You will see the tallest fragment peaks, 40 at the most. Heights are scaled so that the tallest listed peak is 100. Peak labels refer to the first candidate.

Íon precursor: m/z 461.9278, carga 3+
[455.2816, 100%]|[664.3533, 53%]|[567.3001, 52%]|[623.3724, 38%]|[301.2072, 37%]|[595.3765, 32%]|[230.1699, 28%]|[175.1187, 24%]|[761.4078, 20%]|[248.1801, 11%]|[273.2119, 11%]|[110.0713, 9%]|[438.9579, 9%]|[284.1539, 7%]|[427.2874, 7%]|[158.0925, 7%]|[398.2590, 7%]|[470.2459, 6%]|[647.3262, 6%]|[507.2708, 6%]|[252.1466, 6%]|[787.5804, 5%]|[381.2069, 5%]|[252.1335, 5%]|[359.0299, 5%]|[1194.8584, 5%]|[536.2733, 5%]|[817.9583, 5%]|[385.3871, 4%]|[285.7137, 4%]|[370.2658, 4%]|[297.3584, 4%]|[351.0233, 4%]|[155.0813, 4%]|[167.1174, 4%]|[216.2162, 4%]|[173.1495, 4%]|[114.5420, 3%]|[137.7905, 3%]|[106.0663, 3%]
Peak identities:
m/z 175.1187: y1
m/z 470.2459: y4
m/z 567.3001: y5
m/z 284.1539: y5++
m/z 664.3533: y6
m/z 761.4078: y7
m/z 381.2069: y7++
m/z 301.2072: b1
m/z 398.2590: b2
m/z 455.2816: b3
m/z 623.3724: b5
m/z 158.0925: y1-NH3
m/z 647.3262: y6-NH3
m/z 273.2119: a1
m/z 370.2658: a2
m/z 427.2874: a3
m/z 595.3765: a5
m/z 155.0813: internal PG
m/z 252.1335: internal PGP
m/z 110.0713: immonium H
m/z 230.1699: tag ion
Match: [TMT6plex]-APGPAPPPGTHR
P(correct): 99%
Other possibilities: none
Monoisotopic mass: 1382.7622 Da
Mass error: -0.4 ppm
Share of listed intensity explained: 83%
Protein: Branched-chain-amino-acid aminotransferase (BCAT1, A0A8C0RPA1)
Protein positions: 51-62
Neutral mass: 1382.762 Da
Residues whose order the peaks leave open: P4-A5, G9-H11

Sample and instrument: Sample from Canis lupus familiaris. Experimental condition: strain: MDCK-II. The protease used was trypsin. The data come from Orbitrap Fusion Lumos.